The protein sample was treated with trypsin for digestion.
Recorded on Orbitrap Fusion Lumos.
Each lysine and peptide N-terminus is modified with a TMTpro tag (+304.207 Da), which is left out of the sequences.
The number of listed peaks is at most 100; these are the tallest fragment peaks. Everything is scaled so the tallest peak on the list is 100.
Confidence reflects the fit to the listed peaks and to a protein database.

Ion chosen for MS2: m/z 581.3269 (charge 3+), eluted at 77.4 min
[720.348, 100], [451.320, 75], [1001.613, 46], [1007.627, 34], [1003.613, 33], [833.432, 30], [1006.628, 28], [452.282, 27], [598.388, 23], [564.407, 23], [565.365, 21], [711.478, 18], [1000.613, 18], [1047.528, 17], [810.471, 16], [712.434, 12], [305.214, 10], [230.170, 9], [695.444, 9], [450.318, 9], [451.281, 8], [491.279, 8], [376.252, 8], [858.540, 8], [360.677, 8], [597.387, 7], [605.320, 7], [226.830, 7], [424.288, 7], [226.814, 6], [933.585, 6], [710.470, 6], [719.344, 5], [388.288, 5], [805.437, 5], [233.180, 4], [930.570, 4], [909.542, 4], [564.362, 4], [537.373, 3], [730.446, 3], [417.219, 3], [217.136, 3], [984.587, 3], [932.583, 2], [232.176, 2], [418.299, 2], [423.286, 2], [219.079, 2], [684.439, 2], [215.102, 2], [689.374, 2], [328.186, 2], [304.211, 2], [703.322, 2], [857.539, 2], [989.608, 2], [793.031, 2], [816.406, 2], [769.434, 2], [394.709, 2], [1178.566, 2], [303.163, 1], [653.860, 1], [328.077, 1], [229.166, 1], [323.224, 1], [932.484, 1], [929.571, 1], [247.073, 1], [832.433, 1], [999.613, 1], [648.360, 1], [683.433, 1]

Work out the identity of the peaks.
215.10 (internal VD); 219.08 (internal DM-CO); 247.07 (internal DM); 305.21 (tag ion); 328.19 (internal DLV); 376.25 (b1); 451.32 (y1); 491.28 (b2); 564.41 (y2); 605.32 (b3); 695.44 (y3); 703.32 (b4-NH3); 720.35 (b4); 805.44 (a5); 810.47 (y4); 816.41 (b5-NH3); 833.43 (b5); 909.54 (y5); 1047.53 (b7); 1178.57 (b8)

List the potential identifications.
ADNDLVDMIK
P(correct): 99%